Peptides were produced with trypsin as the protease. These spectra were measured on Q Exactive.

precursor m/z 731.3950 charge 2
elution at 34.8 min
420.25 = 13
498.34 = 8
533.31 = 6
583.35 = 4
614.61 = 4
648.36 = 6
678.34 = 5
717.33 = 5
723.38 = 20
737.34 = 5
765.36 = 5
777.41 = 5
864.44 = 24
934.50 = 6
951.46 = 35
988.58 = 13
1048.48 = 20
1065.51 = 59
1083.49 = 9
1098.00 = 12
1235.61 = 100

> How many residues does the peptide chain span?
A total of 14 residues.

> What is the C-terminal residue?
Lysine [K].

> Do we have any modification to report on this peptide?
No.

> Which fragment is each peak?
y4 = 420.25 | y6 +DI = 648.36 | y8 +SE = 864.44 | y9 +S = 951.46 | y10 +N = 1065.51 | y12 +GL = 1235.61 | y10-NH3 = 1048.48

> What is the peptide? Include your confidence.
#1 LLGLNSSEDISSVK (secure, 99%)

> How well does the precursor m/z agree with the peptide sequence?
Theoretical m/z 731.3934; mass error +2.2 ppm.

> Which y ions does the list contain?
y4, y6, y8, y9, y10 and y12.

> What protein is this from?
MAG2-interacting protein 2 (MIP2, Q9FIN7), residues 1098 to 1111; number of other genes with the same peptide: 4.

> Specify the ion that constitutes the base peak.
The ion y12 gives the peak at m/z 1235.61; it corresponds to the last 12 residues (GLNSSEDISSVK), charge 1+.